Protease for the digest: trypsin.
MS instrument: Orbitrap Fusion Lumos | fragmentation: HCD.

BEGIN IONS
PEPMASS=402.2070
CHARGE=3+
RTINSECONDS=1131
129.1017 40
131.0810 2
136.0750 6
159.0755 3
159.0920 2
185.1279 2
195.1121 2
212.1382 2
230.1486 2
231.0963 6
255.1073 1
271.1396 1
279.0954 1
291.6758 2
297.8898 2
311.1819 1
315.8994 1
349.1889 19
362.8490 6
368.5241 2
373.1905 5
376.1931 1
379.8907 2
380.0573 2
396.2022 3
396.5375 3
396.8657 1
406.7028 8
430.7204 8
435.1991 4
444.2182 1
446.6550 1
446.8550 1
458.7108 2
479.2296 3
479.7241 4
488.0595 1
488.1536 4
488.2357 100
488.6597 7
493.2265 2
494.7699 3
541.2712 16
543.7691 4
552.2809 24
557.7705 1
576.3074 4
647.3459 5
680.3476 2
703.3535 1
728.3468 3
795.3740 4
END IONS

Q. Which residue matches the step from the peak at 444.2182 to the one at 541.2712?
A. Observed 97.0530, residue mass 97.0528, matched to proline (P).

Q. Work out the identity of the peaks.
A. 136.0750 imm(Y) | 212.1382 b2-H2O | 230.1486 b2 | 231.0963 y2 | 271.1396 y5++ | 279.0954 int YD | 311.1819 int RPG | 349.1889 y6++ | 368.5241 y9+++ | 396.2022 p-H2O+++ | 396.5375 p-H2O+++ isotope | 406.7028 y7++ | 435.1991 int YDR | 444.2182 y4 | 479.2296 y8-H2O++ | 479.7241 y8-NH3++ | 488.2357 y8++ | 541.2712 y5 | 543.7691 y9-NH3++ | 552.2809 y9++ | 680.3476 y6-NH3 | 795.3740 y7-NH3

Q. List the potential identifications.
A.
#1 TKYDRPGRPD, probability 99%